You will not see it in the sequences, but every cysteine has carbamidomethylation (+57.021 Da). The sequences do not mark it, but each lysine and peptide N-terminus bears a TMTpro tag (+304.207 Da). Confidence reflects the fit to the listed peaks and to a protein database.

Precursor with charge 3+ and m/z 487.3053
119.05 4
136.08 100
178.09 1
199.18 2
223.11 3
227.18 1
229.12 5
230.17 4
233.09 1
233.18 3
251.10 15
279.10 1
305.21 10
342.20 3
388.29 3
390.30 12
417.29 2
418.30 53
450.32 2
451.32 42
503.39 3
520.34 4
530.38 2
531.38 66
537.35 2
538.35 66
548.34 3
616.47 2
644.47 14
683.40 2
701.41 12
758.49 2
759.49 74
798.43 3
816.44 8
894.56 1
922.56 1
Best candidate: ILLDYSK (70%); or another sequence or form (30%)
Neutral mass: 1458.894 Da
What each peak is: 136.08 imm Y, 759.49 b4, 531.38 b2, 538.35 y2, 418.30 b1, 451.32 y1, 251.10 int(YS), 644.47 b3, 701.41 y3, 390.30 a1, 305.21 intact tag, 816.44 y4, 229.12 int(LD), 520.34 y2-H2O, 223.11 int(YS-CO), 798.43 y4-H2O, 503.39 a2, 342.20 y3-H2O²⁺, 616.47 a3, 683.40 y3-H2O, 199.18 int(LL-CO), 227.18 int(LL), 922.56 b5, 279.10 int(DY), 894.56 a5, 233.09 int(YS-H2O)

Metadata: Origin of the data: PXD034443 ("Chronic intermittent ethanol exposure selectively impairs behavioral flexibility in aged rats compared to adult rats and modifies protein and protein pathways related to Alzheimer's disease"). Sample from Rattus norvegicus. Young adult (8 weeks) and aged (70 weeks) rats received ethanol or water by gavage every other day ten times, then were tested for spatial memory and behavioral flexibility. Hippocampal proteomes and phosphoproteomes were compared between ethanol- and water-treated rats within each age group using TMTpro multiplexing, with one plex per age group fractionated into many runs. Recorded for this sample: material: hippocampus; time: aged (70 weeks old at start); tmt mix: ethanol gavage and water gavage rats; fraction: 16. Proteins were cut into peptides with trypsin. The mass spectrometer was Q Exactive HF.